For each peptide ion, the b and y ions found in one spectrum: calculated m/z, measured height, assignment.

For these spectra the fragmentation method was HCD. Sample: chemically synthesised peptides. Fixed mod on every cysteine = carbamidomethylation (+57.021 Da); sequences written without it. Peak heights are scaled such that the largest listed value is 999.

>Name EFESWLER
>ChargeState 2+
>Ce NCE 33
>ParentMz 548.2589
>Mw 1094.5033
          m/z    intensidad    asignación
=========================================
       690.36           999          y(5)
       819.40           705          y(6)
       417.25           651          y(3)
       603.32           490          y(4)
       304.16           339          y(2)
       175.12           320          y(1)
       277.12           112          b(2)
       966.47            53          y(7)
       302.17            16        y(4)++
       406.16            10          b(3)

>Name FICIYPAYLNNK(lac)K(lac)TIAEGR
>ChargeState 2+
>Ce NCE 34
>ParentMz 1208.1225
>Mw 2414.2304
          m/z    intensidad    asignación
=========================================
      1718.91           999         y(14)
       175.12           504          y(1)
      1387.75           427         y(11)
      1274.67           361         y(10)
       432.22           316          y(4)
       232.14           300          y(2)
      1881.97           264         y(15)
       646.35           250          y(6)
       846.47           210          y(7)
       261.16           186          b(2)
       992.52           128       b(15)++
       545.30           118          y(5)
      1160.63           116          y(9)

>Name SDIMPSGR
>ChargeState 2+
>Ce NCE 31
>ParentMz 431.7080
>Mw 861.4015
          m/z    intensidad    asignación
=========================================
       416.23           999          y(4)
       547.27           368          y(5)
       316.15           270          b(3)
       203.07           174          b(2)
       660.35           144          y(6)
       175.12           140          y(1)
       208.62            67        y(4)++
       319.17            33          y(3)
       232.14            20          y(2)
       274.14            16        y(5)++
       775.38            13          y(7)
       447.19             5          b(4)
       544.24             1          b(5)

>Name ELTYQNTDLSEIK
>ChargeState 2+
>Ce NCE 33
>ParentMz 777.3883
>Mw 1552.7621
          m/z    intensidad    asignación
=========================================
       147.11           999          y(1)
       260.20           437          y(2)
       919.47           389          y(8)
       243.13           321          b(2)
       476.27           272          y(4)
       344.18           218          b(3)
      1047.53           216          y(9)
      1165.54           167         b(10)
       805.43           127          y(7)
      1311.64           113         y(11)